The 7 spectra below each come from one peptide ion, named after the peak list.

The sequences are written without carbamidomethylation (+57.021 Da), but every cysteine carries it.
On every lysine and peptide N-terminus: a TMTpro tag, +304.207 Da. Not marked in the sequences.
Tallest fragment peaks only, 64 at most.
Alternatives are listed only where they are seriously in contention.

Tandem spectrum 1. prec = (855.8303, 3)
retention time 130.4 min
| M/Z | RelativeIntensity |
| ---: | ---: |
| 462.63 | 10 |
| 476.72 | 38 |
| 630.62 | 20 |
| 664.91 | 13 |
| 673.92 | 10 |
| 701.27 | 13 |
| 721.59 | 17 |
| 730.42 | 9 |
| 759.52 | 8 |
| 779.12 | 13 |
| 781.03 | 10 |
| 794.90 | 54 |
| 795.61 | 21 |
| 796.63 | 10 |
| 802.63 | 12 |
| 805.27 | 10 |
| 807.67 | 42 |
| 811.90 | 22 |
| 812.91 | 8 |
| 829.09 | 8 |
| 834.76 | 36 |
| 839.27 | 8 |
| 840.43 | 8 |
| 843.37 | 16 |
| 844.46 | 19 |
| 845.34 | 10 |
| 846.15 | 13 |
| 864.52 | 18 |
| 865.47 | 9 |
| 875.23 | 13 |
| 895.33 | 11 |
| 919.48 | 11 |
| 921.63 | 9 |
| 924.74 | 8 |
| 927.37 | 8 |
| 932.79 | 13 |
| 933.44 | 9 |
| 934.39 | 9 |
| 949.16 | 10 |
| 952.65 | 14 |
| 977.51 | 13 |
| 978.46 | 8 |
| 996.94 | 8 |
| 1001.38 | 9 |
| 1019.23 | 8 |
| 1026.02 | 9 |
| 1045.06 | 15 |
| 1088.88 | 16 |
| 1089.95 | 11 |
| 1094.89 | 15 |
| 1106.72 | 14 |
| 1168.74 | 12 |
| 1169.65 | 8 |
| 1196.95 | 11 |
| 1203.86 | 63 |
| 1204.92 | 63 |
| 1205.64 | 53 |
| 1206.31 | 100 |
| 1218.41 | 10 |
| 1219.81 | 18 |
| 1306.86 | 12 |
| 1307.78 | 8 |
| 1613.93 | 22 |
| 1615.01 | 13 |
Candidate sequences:
* KQSPPLSLEIYQTLSPR [99%]
Fragment matches: {"864.52": "y7", "977.51": "y8", "1106.72": "y9", "1219.81": "y10", "1306.86": "y11", "1613.93": "y14", "807.67": "y14++", "952.65": "b3", "476.72": "b3++", "630.62": "b6++", "673.92": "b7++", "730.42": "b8++", "794.90": "b9++", "933.44": "b11++", "721.59": "b8-H2O++", "865.47": "y7 isotope", "978.46": "y8 isotope", "1307.78": "y11 isotope", "1615.01": "y14 isotope"}

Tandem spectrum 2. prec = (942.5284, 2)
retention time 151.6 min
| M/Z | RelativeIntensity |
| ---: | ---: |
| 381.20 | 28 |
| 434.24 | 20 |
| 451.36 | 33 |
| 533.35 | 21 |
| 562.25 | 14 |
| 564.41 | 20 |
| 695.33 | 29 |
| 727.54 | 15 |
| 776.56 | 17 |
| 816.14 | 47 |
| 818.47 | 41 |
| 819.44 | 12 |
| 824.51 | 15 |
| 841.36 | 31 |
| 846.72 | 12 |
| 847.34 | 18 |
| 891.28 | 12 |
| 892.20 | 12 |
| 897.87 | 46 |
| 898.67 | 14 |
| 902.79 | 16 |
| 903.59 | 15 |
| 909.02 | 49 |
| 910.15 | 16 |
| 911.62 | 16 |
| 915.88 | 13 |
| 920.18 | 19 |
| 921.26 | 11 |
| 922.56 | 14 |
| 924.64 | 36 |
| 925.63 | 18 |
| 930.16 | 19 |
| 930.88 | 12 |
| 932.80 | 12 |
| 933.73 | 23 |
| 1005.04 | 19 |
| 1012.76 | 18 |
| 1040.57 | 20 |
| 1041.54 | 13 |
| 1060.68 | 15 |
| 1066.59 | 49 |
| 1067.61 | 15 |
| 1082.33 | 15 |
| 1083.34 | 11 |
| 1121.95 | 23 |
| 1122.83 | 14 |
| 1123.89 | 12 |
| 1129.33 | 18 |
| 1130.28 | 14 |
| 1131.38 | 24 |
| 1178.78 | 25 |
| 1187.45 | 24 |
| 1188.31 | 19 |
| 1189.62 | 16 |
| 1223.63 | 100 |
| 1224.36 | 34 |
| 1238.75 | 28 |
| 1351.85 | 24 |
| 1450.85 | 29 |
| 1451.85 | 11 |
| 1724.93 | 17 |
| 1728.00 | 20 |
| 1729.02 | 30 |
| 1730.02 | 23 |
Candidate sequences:
* EVLGDLEEFLIFR [99%]
Fragment matches: {"695.33": "y5", "824.51": "y6", "1066.59": "y8", "1238.75": "y10", "1351.85": "y11", "1450.85": "y12", "434.24": "b1", "533.35": "b2", "818.47": "b5", "1060.68": "b7", "1189.62": "b8", "933.73": "prec-H2O++", "819.44": "b5 isotope", "1067.61": "y8 isotope", "1451.85": "y12 isotope"}

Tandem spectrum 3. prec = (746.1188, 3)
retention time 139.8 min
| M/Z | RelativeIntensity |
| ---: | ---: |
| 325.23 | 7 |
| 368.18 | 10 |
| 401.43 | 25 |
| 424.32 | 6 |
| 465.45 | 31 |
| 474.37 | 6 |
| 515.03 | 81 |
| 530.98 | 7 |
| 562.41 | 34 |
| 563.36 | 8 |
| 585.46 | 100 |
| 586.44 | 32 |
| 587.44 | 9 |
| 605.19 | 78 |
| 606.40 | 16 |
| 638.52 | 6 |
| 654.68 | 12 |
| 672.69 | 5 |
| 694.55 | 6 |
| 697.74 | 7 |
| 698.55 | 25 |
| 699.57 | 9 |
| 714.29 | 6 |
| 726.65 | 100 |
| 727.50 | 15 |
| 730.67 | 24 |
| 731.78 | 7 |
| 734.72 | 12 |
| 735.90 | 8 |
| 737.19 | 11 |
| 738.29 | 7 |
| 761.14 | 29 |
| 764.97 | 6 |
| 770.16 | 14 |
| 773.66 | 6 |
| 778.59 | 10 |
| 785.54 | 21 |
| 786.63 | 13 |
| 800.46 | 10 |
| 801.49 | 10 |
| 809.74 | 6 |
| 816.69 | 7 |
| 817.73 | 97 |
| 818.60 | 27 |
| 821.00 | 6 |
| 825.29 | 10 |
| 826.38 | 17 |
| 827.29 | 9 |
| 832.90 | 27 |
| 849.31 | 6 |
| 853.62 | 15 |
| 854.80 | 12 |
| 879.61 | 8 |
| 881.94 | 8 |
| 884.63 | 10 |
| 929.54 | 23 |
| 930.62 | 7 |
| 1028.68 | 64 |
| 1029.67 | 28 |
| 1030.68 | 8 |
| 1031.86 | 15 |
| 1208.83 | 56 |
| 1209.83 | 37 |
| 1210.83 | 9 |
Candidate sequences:
* GSIPAAQVPVQVSIPSLIR [99%]
Fragment matches: {"401.43": "y3", "585.46": "y5", "698.55": "y6", "785.54": "y7", "884.63": "y8", "1208.83": "y11", "605.19": "y11++", "654.68": "y12++", "562.41": "b3", "929.54": "b7", "465.45": "b7++", "1028.68": "b8", "515.03": "b8++", "726.65": "b12++", "770.16": "b13++", "1031.86": "b18++", "761.14": "b13-H2O++", "817.73": "b14-H2O++", "563.36": "b3 isotope", "586.44": "y5 isotope", "699.57": "y6 isotope", "786.63": "y7 isotope", "930.62": "b7 isotope", "1029.67": "b8 isotope", "1209.83": "y11 isotope"}

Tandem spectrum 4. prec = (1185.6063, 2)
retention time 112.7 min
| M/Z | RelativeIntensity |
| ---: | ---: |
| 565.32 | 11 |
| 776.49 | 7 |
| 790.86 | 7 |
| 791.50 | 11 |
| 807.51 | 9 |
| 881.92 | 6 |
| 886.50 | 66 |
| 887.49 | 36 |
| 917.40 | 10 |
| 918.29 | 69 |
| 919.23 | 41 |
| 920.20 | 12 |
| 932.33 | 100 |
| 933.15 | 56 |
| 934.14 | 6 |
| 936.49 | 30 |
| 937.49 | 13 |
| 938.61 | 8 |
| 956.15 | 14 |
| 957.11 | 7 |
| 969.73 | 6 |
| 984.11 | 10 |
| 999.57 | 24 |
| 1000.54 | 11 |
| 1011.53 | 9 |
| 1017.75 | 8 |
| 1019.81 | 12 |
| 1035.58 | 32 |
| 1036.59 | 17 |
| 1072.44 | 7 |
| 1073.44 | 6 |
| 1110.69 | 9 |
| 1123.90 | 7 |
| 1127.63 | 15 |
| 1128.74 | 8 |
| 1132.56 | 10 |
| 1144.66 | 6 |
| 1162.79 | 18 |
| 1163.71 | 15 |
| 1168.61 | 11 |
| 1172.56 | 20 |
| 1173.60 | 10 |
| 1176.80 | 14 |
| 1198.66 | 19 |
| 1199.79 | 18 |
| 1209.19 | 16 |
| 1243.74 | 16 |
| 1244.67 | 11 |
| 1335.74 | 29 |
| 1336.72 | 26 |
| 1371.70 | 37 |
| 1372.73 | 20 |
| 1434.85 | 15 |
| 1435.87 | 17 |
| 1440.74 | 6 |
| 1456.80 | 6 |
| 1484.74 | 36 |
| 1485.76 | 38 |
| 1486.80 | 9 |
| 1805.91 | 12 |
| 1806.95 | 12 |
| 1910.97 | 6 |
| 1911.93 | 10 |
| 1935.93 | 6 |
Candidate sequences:
* MEGGGAEVHAQLPSLEGDLR [99%]
Fragment matches: {"886.50": "y8", "999.57": "y9", "1127.63": "y10", "1198.66": "y11", "1335.74": "y12", "1434.85": "y13", "1805.91": "y18", "565.32": "b2", "807.51": "b6", "936.49": "b7", "1035.58": "b8", "1172.56": "b9", "1243.74": "b10", "1371.70": "b11", "1484.74": "b12", "791.50": "b13++", "1910.97": "b16", "956.15": "b16++", "1110.69": "y10-NH3", "1144.66": "a9", "1456.80": "a12", "1176.80": "prec-H2O++", "887.49": "y8 isotope", "937.49": "b7 isotope", "1000.54": "y9 isotope", "1036.59": "b8 isotope", "1128.74": "y10 isotope", "1173.60": "b9 isotope", "1199.79": "y11 isotope", "1244.67": "b10 isotope", "1336.72": "y12 isotope", "1372.73": "b11 isotope", "1435.87": "y13 isotope", "1485.76": "b12 isotope", "1806.95": "y18 isotope"}

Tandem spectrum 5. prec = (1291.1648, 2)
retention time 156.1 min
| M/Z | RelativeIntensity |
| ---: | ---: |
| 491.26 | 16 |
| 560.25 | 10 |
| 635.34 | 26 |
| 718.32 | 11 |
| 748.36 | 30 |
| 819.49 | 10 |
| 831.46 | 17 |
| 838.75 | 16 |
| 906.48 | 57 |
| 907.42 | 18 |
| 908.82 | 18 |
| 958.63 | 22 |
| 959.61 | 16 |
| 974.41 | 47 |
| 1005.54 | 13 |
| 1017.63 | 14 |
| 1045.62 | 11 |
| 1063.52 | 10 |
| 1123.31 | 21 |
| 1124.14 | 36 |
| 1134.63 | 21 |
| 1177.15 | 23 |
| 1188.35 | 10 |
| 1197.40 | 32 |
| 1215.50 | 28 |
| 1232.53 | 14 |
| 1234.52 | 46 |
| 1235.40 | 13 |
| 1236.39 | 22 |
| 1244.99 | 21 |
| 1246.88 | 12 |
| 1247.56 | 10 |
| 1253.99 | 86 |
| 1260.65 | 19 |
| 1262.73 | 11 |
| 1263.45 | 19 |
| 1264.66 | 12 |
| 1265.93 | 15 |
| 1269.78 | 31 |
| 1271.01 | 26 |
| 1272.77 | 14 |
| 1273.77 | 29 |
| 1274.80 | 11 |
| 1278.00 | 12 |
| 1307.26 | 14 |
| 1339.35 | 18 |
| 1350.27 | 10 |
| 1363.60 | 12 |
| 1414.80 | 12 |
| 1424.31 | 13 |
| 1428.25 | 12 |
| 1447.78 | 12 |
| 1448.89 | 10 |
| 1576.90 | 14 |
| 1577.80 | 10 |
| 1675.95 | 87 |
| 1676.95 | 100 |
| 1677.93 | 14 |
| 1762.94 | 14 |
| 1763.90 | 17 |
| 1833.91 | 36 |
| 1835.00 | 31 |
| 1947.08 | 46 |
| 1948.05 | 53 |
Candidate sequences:
* SVPSAIVSCLEEVSALSTEELG [90%]
Fragment matches: {"635.34": "y6", "748.36": "y7", "819.49": "y8", "906.48": "y9", "1005.54": "y10", "1134.63": "y11", "491.26": "b2", "958.63": "b7", "1045.62": "b8", "1447.78": "b11", "1576.90": "b12", "1675.95": "b13", "1762.94": "b14", "1833.91": "b15", "1947.08": "b16", "1017.63": "a8", "907.42": "y9 isotope", "959.61": "b7 isotope", "1448.89": "b11 isotope", "1577.80": "b12 isotope", "1676.95": "b13 isotope", "1763.90": "b14 isotope", "1835.00": "b15 isotope", "1948.05": "b16 isotope"}

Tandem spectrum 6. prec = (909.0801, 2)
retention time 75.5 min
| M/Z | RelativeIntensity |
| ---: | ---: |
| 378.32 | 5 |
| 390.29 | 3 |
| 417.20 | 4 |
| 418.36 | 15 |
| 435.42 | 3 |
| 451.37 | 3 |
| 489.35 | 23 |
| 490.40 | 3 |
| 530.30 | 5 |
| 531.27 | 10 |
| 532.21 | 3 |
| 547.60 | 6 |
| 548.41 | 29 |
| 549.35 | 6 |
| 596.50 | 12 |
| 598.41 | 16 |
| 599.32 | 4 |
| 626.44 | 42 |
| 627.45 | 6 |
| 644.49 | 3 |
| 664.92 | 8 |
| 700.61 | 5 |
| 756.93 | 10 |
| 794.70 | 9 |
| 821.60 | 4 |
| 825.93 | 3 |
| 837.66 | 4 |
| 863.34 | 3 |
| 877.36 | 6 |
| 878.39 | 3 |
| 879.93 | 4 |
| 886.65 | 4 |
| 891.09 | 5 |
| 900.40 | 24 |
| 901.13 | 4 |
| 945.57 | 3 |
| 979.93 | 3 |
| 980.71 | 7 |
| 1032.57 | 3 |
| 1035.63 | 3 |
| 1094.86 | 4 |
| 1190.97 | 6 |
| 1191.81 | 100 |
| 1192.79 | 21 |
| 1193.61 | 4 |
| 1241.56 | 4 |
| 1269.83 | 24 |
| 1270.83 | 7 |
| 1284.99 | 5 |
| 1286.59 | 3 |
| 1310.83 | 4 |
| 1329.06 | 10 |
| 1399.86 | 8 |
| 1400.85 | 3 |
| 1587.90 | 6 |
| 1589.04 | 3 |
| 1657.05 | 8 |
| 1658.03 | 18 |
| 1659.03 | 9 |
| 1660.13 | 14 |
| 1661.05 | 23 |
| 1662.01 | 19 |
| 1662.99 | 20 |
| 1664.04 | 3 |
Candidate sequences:
* LAHPNKPK [99%]
Fragment matches: {"451.37": "y1", "548.41": "y2", "980.71": "y3", "1094.86": "y4", "1191.81": "y5", "596.50": "y5++", "1329.06": "y6", "664.92": "y6++", "1399.86": "y7", "700.61": "y7++", "418.36": "b1", "489.35": "b2", "626.44": "b3", "837.66": "b5", "1269.83": "b6", "530.30": "y2-H2O", "1310.83": "y6-H2O", "390.29": "a1", "598.41": "a3", "900.40": "prec-H2O++", "490.40": "b2 isotope", "549.35": "y2 isotope", "627.45": "b3 isotope", "1192.79": "y5 isotope", "1270.83": "b6 isotope", "1400.85": "y7 isotope"}

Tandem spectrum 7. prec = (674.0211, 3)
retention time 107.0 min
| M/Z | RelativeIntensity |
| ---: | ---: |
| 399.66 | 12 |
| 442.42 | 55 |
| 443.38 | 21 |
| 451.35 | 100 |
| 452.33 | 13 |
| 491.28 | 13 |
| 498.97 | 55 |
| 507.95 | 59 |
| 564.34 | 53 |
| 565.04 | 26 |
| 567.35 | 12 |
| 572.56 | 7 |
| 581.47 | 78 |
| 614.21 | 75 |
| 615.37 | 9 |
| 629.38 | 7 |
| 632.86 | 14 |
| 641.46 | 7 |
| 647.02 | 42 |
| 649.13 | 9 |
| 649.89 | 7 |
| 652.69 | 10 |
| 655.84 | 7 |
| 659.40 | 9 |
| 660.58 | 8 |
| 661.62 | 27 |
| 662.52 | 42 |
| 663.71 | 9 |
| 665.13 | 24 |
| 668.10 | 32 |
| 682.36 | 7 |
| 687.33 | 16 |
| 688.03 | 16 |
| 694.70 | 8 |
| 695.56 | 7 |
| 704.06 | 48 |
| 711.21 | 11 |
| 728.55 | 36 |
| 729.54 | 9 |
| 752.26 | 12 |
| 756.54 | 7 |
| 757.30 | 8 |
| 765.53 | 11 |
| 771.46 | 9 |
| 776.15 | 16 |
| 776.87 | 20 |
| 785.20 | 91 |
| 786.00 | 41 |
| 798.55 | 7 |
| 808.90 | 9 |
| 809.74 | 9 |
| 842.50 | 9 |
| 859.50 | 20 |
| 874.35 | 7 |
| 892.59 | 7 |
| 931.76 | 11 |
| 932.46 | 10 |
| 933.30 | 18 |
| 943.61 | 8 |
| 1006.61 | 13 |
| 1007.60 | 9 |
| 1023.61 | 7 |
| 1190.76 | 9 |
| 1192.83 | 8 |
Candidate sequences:
* ADGLHSEFMNYK [99%]
Fragment matches: {"451.35": "y1", "614.21": "y2", "728.55": "y3", "859.50": "y4", "1006.61": "y5", "765.53": "y10++", "491.28": "b2", "798.55": "b5", "399.66": "b5++", "507.95": "b7++", "581.47": "b8++", "647.02": "b9++", "704.06": "b10++", "785.20": "b11++", "842.50": "y4-NH3", "756.54": "y10-H2O++", "498.97": "b7-H2O++", "572.56": "b8-H2O++", "668.10": "prec-H2O+++", "452.33": "y1 isotope", "615.37": "y2 isotope", "729.54": "y3 isotope", "1007.60": "y5 isotope"}

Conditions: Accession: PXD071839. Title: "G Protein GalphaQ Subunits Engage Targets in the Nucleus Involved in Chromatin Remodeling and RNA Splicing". Sample from Homo sapiens. Sample conditions: strain: HEK293A; material: cells; extract: streptavidin pulldown of biotinylated proteins; multiplexed conditions: Galphaq(Q209L)-TurboID, Galphaq(wild type)-TurboID, TurboID-CaaX control. Enzyme: trypsin. Fragment spectra were generated by CID and measured on Orbitrap Fusion. Fragment tolerance: 0.5 m/z.